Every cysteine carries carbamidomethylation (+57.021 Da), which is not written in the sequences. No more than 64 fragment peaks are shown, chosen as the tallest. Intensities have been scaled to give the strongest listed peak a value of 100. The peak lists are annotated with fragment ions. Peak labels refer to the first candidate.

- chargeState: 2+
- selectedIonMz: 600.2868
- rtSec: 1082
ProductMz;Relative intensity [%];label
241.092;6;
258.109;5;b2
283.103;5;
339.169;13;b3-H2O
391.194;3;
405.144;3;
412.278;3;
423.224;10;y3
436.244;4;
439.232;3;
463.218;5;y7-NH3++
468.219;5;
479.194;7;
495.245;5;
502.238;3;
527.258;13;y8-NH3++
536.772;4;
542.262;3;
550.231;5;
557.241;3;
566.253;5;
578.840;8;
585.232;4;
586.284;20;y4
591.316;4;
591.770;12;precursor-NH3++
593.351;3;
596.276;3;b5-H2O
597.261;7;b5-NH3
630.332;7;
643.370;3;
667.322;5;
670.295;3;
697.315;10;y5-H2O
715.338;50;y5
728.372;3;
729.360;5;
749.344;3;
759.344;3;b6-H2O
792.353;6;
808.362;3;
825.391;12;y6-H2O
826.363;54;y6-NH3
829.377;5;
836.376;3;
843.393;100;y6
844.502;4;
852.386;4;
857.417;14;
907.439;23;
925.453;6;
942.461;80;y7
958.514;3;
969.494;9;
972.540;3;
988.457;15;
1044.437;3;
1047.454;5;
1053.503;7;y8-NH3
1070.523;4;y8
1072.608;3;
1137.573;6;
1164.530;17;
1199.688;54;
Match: EQVQEYFEK
P(correct): 99%
PTMs: none | Elemental formula: C54H78N12O19 | Intensity explained: 58% | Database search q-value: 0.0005 | Order not fixed by the main ion series: F7-K9

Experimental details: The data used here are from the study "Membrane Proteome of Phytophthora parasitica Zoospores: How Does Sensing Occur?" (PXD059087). The sample comes from Phytophthora nicotianae. Recorded for this sample: material: zoospore flagella membrane fraction; time: zoospore stage; medium: V8 liquid medium, then 2% water agar for 7 days, zoospores released in water; extract: membrane-enriched (Mem-PER), SDS-PAGE gel band in-gel tryptic digest. The proteins were cleaved with trypsin. Run on timsTOF Pro.